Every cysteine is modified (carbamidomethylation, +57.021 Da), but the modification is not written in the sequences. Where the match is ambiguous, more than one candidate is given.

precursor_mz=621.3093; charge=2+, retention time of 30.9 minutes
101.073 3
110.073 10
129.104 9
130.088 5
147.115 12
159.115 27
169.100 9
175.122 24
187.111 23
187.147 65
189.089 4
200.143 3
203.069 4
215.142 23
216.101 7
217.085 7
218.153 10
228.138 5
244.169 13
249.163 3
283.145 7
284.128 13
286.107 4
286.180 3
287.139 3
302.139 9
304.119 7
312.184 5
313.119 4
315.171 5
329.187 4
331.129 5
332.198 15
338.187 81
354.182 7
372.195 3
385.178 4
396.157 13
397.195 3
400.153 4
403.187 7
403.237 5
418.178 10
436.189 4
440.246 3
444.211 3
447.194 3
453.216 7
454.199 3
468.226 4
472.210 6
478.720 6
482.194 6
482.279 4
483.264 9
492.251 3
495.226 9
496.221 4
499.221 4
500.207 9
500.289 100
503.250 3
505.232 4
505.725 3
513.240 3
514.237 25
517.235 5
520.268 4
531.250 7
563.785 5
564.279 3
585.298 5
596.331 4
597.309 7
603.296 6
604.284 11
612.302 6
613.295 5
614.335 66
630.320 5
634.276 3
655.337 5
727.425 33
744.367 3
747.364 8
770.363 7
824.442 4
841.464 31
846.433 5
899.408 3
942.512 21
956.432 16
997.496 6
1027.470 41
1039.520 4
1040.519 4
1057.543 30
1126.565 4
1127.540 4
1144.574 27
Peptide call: TIAGEDNTQHR - 99%
Calculated monoisotopic mass: 1240.5796 Da; Intensity explained: 24%; Bond coverage: 8 of 10; Observed mass: 1240.604 Da; Specificity: one end was not made by the enzyme; Residues whose order the peaks leave open: T1-I2, N7-T8
Annotation: 187.147 a2; 1027.470 y9; 514.237 y9^2+; 175.122 y1; 215.142 b2; 956.432 y8; 110.073 imm. H; 770.363 y6; 478.720 y8^2+; 612.302 precursor-H2O^2+; 655.337 y5; 331.129 internal-DNT; 312.184 y2; 505.232 y9-H2O^2+; 313.119 internal-DNT-H2O; 101.073 imm. Q; 286.180 b3; 899.408 y7; 505.725 y9-NH3^2+; 440.246 y3

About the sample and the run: Conditions of this sample: material: bacterial cells; medium: meat simulation medium; time: exponential growth phase. The enzyme used for digestion was trypsin. The peptide ions were fragmented by HCD; the mass spectrometer was Q Exactive HF-X.